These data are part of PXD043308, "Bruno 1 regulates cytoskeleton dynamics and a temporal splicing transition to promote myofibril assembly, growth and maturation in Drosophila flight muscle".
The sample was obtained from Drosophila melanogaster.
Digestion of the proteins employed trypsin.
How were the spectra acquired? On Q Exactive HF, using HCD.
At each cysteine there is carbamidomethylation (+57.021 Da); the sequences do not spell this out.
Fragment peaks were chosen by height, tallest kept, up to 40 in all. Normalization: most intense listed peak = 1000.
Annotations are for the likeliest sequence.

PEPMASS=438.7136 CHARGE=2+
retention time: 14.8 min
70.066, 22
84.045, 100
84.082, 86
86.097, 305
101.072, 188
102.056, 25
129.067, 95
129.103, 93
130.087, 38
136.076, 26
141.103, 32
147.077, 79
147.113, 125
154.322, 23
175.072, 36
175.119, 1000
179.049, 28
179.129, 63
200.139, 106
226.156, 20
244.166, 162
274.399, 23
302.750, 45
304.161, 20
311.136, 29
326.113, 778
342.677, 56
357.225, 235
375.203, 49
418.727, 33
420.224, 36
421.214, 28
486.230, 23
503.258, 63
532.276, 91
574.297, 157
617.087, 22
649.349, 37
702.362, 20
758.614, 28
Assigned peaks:
mz,ion
175.119,y1 +R
304.161,y2 +E
375.203,y3 +A
503.258,y4 +Q
574.297,y5 +A
702.362,y6 +Q
175.072,b2 +SS
486.230,y4-NH3
342.677,y6-H2O++
147.077,a2
84.045,E-H2O immonium
101.072,Q immonium
102.056,E immonium
Peptide call: SSQAQAER, 0.99
PTMs: none | Molecular formula: C33H57N13O15 | Monoisotopic mass: 875.4097 Da | Error: +3.3 ppm | Matched intensity: 41% | Bonds covered: 6 of 7 | Residues whose order the peaks leave open: none